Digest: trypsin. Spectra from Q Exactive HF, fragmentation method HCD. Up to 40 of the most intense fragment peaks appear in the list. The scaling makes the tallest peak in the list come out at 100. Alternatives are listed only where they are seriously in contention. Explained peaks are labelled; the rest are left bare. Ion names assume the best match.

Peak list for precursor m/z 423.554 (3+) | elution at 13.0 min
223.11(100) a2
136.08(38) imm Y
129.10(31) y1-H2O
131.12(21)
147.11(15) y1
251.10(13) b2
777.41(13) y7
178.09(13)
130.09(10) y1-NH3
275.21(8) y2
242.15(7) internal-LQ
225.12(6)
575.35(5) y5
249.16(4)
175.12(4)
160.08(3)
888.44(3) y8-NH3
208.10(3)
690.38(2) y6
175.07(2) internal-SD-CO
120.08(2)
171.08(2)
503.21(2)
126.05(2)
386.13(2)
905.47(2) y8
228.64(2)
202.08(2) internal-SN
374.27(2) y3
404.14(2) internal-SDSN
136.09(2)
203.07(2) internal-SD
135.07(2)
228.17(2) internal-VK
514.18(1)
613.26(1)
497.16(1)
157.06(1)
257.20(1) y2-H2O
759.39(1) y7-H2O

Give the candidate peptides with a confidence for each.
SYLQSDSNVKK 0.99

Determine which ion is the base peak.
The ion observed at m/z 223.11 is a2. It represents the first 2 residues (SY), charge 1+, minus CO.

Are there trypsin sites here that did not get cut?
Count: 1. Location: after K10.